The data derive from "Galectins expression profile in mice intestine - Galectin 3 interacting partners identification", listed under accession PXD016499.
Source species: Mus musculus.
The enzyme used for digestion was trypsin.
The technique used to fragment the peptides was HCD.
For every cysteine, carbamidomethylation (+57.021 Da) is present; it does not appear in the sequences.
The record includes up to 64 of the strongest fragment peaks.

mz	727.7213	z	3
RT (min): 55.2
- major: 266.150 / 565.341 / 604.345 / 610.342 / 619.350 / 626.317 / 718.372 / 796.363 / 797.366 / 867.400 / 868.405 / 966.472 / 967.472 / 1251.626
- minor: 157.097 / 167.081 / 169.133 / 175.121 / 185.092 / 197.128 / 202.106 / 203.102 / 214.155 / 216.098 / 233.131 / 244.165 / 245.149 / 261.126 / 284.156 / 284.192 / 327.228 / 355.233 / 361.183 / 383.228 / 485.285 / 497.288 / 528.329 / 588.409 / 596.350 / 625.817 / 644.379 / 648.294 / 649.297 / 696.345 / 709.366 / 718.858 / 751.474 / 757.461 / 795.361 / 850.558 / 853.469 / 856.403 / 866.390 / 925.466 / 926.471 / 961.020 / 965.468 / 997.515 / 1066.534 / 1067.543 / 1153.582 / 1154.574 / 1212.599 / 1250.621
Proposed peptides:
1) M[Oxidation]LSQPLKDSDAEVYSIIKK 0.60
Neutral mass: 2180.142 Da
Assigned peaks: {"y5": 588.41, "y6": 751.47, "y15^2": 853.47, "y17^2": 961.02, "b2": 261.13, "b14^2": 797.37, "b2-64": 197.13, "b10-64": 1067.54, "a2": 233.13}